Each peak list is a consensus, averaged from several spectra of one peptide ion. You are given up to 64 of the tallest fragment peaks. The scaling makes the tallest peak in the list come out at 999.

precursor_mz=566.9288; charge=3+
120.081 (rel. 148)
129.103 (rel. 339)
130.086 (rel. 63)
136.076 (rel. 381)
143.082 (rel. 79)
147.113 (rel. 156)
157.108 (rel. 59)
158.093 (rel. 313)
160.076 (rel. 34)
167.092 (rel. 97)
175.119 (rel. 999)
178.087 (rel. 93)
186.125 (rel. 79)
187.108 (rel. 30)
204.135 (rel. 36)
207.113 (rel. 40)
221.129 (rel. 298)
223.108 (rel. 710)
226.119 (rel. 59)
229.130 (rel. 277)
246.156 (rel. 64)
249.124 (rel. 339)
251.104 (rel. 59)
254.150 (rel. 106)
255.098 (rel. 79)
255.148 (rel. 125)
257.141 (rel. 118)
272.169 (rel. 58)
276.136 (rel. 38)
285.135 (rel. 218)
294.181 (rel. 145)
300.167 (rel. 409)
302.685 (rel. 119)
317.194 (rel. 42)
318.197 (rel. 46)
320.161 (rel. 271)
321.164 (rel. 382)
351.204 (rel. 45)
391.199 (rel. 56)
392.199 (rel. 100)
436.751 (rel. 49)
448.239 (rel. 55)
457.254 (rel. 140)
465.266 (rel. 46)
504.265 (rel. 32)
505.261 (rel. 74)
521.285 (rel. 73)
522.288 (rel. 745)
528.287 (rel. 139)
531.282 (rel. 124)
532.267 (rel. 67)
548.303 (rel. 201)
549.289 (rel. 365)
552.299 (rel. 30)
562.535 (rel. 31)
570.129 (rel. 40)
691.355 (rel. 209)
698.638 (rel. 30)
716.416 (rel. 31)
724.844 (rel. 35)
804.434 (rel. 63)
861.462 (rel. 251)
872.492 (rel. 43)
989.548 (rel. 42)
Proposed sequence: SYDDN(deam)NKGIYAGQPR (highly likely, 85%); or SYDDNN(deam)KGIYAGQPR (less likely, 15%)
Molecular formula: C72H107N21O27
Calculated monoisotopic mass: 1697.7645 Da
Matched intensity: 43%
Cleavages seen: 10 of 14
Protein match: Fe(3+) dicitrate transport protein FecA (fecA, P13036)
Residues: 750-764
Order not fixed by the main ion series: S1-Y2, D3-N5, G12-Q13
Assignments (first sequence):
120.081 (rel. 148) ?
129.103 (rel. 339) ?
130.086 (rel. 63) ?
136.076 (rel. 381) Imm-Y
143.082 (rel. 79) ?
147.113 (rel. 156) ?
157.108 (rel. 59) y1-H2O
158.093 (rel. 313) y1-NH3
160.076 (rel. 34) ?
167.092 (rel. 97) ?
175.119 (rel. 999) y1
178.087 (rel. 93) ?
186.125 (rel. 79) ?
187.108 (rel. 30) ?
204.135 (rel. 36) ?
207.113 (rel. 40) ?
221.129 (rel. 298) ?
223.108 (rel. 710) a2
226.119 (rel. 59) ?
229.130 (rel. 277) y4(2+)
246.156 (rel. 64) ?
249.124 (rel. 339) ?
251.104 (rel. 59) b2
254.150 (rel. 106) ?
255.098 (rel. 79) ?
255.148 (rel. 125) y2-NH3
257.141 (rel. 118) ?
272.169 (rel. 58) y2
276.136 (rel. 38) ?
285.135 (rel. 218) ?
294.181 (rel. 145) ?
300.167 (rel. 409) internal NKG
302.685 (rel. 119) ?
317.194 (rel. 42) ?
318.197 (rel. 46) ?
320.161 (rel. 271) ?
321.164 (rel. 382) ?
351.204 (rel. 45) ?
391.199 (rel. 56) ?
392.199 (rel. 100) ?
436.751 (rel. 49) ?
448.239 (rel. 55) ?
457.254 (rel. 140) y4
465.266 (rel. 46) ?
504.265 (rel. 32) ?
505.261 (rel. 74) ?
521.285 (rel. 73) ?
522.288 (rel. 745) ?
528.287 (rel. 139) y5
531.282 (rel. 124) ?
532.267 (rel. 67) ?
548.303 (rel. 201) ?
549.289 (rel. 365) ?
552.299 (rel. 30) y10(2+)
562.535 (rel. 31) ?
570.129 (rel. 40) ?
691.355 (rel. 209) y6
698.638 (rel. 30) ?
716.416 (rel. 31) ?
724.844 (rel. 35) y13(2+)
804.434 (rel. 63) y7
861.462 (rel. 251) y8
872.492 (rel. 43) ?
989.548 (rel. 42) y9

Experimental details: The biological source of the sample is Escherichia coli. Tandem mass spectra were obtained by HCD.